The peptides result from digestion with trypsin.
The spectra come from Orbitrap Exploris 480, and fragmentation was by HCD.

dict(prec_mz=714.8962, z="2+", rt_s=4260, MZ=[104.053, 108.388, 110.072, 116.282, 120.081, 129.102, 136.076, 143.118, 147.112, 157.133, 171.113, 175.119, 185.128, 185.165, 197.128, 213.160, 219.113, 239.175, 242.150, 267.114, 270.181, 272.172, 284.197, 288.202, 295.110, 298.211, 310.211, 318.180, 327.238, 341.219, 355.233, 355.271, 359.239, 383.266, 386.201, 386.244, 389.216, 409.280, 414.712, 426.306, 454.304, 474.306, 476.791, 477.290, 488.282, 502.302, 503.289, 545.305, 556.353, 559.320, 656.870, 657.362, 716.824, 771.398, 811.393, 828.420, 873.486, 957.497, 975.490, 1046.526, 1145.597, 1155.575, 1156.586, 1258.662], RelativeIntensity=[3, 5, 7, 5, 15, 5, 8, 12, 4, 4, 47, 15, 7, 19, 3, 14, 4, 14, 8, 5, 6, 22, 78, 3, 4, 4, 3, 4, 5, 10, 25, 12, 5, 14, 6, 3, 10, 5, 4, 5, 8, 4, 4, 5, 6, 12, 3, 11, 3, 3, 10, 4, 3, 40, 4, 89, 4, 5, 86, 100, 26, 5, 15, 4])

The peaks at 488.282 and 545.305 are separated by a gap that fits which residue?
The interval measures 57.023 and matches glycine (G), residue mass 57.021.

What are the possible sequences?
VALVAFGPEGEALR - 0.99

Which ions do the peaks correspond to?
* 120.081 = F immonium
* 143.118 = a2
* 157.133 = internal AL-CO
* 171.113 = b2
* 175.119 = y1
* 185.128 = internal AL
* 185.165 = internal LV-CO
* 213.160 = internal LV
* 219.113 = internal AF
* 284.197 = b3
* 288.202 = y2
* 318.180 = internal VAF
* 355.233 = internal ALVA
* 355.271 = a4
* 359.239 = y3
* 383.266 = b4
* 386.201 = y7++
* 414.712 = y8++
* 426.306 = a5
* 454.304 = b5
* 488.282 = y4
* 545.305 = y5
* 771.398 = y7
* 811.393 = y8-NH3
* 828.420 = y8
* 975.490 = y9
* 1046.526 = y10
* 1145.597 = y11
* 1258.662 = y12